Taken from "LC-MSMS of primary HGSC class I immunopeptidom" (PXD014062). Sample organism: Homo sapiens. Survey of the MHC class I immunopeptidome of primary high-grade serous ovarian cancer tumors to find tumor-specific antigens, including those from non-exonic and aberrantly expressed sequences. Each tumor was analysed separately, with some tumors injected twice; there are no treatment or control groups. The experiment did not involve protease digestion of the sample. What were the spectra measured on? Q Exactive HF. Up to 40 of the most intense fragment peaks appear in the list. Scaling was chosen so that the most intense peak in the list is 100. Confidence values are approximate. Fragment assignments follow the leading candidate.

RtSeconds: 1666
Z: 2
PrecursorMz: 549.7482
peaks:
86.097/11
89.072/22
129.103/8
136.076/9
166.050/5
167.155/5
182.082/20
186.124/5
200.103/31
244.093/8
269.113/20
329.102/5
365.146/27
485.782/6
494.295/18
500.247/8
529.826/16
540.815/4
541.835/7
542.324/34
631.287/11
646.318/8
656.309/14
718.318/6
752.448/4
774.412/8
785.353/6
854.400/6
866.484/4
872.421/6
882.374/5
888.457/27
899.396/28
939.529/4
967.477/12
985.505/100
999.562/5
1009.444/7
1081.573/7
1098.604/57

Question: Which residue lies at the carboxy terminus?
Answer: Tyrosine, symbol Y.

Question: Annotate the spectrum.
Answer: 182.08 [y1] | 269.11 [y2] | 656.31 [y6] | 785.35 [y7] | 899.40 [y8] | 200.10 [b2] | 882.37 [y8-NH3] | 1009.44 [y9-H2O] | 136.08 [imm(Y)]

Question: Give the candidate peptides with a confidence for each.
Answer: AQNEGKAMSY
Conf.: 0.99
Alternative assignments: -
Further peaks fit a co-eluting peptide: LPNKNRDEL, charge 2, m/z 549.80; its peaks: 646.32 [y5] | 774.41 [y6] | 888.46 [y7] | 985.51 [y8]